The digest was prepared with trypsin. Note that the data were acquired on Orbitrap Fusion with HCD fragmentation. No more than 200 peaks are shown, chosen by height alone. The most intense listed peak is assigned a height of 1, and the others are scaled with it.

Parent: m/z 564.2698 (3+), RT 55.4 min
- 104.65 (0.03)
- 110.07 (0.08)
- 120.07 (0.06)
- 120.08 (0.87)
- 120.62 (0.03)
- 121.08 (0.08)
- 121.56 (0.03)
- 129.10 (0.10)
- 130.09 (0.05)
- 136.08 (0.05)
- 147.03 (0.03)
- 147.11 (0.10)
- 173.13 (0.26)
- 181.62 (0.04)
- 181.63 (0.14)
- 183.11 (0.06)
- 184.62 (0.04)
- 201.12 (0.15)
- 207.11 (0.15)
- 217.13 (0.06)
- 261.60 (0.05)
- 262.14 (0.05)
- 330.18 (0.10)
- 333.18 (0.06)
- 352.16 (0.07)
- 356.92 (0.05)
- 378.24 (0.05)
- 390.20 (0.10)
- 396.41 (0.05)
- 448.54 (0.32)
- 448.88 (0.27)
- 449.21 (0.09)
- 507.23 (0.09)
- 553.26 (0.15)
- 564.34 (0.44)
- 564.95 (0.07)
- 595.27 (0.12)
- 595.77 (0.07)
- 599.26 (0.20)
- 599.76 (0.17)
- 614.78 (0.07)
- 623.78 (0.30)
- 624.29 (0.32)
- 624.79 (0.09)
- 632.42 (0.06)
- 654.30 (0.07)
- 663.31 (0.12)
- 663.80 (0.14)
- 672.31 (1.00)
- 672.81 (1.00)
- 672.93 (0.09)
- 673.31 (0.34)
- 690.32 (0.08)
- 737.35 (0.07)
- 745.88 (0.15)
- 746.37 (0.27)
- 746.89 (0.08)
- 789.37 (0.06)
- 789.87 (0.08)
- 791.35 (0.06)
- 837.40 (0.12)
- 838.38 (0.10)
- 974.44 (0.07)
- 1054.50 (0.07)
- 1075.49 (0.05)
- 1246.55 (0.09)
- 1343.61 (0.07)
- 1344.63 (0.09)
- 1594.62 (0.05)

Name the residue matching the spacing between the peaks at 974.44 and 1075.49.
Delta = 101.05; match: threonine (T) (residue mass 101.05).

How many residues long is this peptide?
16 amino acid residues.

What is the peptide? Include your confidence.
ISFPGGGTHFHYGADK, near certain

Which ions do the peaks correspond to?
110.07,Imm-H
120.08,Imm-F
121.08,Imm-F isotope
129.10,y1-H2O
130.09,y1-NH3
136.08,Imm-Y
147.11,y1
173.13,a2
183.11,b2-H2O
201.12,b2
262.14,y2
330.18,b3-H2O
390.20,y4
448.54,y13+++
448.88,y13+++ isotope
449.21,y13+++ 2nd isotope
507.23,int. PGGGTH
553.26,y5
595.27,y11++
595.77,y11++ isotope
614.78,y12-H2O++
623.78,y12++
624.29,y12++ isotope
624.79,y12++ 2nd isotope
663.31,y13-H2O++
663.80,y13-NH3++
672.31,y13++
672.81,y13++ isotope
673.31,y13++ 2nd isotope
690.32,y6
789.37,y15++
789.87,y15++ isotope
837.40,y7
974.44,y8
1075.49,y9
1246.55,y12
1343.61,y13